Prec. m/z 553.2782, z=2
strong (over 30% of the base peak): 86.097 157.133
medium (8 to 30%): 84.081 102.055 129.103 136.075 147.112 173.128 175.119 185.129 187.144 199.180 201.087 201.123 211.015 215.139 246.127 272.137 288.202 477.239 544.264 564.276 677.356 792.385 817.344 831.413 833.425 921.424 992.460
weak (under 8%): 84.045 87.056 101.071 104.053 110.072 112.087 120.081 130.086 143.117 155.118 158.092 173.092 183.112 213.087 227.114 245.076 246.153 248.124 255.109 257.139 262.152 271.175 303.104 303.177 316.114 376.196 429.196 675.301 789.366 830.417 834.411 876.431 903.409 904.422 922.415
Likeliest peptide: LAEDLSTNSR
Chance of being right: 0.99
Formula: C44H76N14O19; Calculated monoisotopic mass: 1104.5411 Da; Precursor error: +0.7 ppm; Share of listed intensity explained: 59%; Bond coverage: 9 of 9; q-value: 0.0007; Order taken from the database: none
Ions assigned: 86.097 (Imm-L/I) | 157.133 (a2) | 185.129 (b2) | 175.119 (y1) | 564.276 (y5) | 921.424 (y8) | 792.385 (y7) | 677.356 (y6) | 102.055 (Imm-E) | 173.128 (internal-LS-CO) | 201.123 (internal-LS) | 477.239 (y4) | 544.264 (precursor-H2O++) | 992.460 (y9) | 201.087 (internal-AE) | 158.092 (y1-NH3) | 84.045 (Imm-E-H2O) | 112.087 (Imm-R-NH3) | 316.114 (internal-AED) | 87.056 (Imm-N) | 173.092 (internal-AE-CO) | 376.196 (y3) | 429.196 (b4) | 903.409 (y8-H2O) | 183.112 (internal-LS-H2O) | 922.415 (y8 M+1) | 262.152 (y2) | 245.076 (internal-ED)

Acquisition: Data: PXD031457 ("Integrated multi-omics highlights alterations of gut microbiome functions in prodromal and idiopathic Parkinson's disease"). Experimental condition: organism: human gut metagenome; material: feces. The peptides come from proteins digested with trypsin. Instrument | Q Exactive HF.